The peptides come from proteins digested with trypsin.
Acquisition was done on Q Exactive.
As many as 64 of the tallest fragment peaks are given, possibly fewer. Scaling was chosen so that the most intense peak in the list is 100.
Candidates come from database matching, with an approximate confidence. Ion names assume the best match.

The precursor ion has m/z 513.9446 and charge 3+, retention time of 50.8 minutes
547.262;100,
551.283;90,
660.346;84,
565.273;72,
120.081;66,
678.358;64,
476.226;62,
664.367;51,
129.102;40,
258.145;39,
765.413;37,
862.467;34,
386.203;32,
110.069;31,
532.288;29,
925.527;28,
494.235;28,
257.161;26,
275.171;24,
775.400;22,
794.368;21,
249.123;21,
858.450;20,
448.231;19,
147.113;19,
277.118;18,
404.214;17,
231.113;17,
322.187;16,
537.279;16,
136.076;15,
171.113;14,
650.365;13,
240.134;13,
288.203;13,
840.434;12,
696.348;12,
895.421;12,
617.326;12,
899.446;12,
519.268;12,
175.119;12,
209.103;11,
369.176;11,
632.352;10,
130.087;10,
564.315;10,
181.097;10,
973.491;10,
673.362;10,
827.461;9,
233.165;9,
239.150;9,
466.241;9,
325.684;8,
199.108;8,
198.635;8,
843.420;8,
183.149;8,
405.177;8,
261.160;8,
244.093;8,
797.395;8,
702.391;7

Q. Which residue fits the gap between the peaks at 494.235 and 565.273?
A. Peak-to-peak difference 71.038; matches alanine (A), residue mass 71.037.

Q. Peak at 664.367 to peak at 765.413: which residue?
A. The two peaks differ by 101.046; this matches threonine (T), residue mass 101.048.

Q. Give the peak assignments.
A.
147.113	y1 +K
275.171	y2 +Q
404.214	y3 +E
551.283	y4 +F
664.367	y5 +L
765.413	y6 +T
862.467	y7 +P
244.093	b2 +EN
494.235	b4 +LH
565.273	b5 +A
678.358	b6 +L
129.102	y1-H2O
130.087	y1-NH3
257.161	y2-H2O
258.145	y2-NH3
386.203	y3-H2O
476.226	b4-H2O
547.262	b5-H2O
660.346	b6-H2O
858.450	b8-H2O
466.241	a4
537.279	a5
650.365	a6
171.113	int(PT-CO)
181.097	int(PT-H2O)
199.108	int(PT)
209.103	int(HA)
233.165	int(LF-CO)
249.123	int(FE-CO)
261.160	int(LF)
277.118	int(FE)
322.187	int(LHA)
405.177	int(FEQ)
110.069	imm H
120.081	imm F

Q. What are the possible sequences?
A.
1. ENLHALPTLFEQK	0.99

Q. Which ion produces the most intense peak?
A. What appears at m/z 547.262 is b5-H2O, namely the first 5 residues (ENLHA), charge 1+ after loss of water.

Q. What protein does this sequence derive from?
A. S-methyl-5-thioribose kinase (mtnK, A0A0B7GTS0, Treponema phagedenis), residues 292 to 304.

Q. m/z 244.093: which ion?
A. The ion observed at m/z 244.093 is b2. It represents the first 2 residues (EN), charge 1+.

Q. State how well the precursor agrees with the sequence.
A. +1.7 ppm, based on a calculated m/z of 513.9437.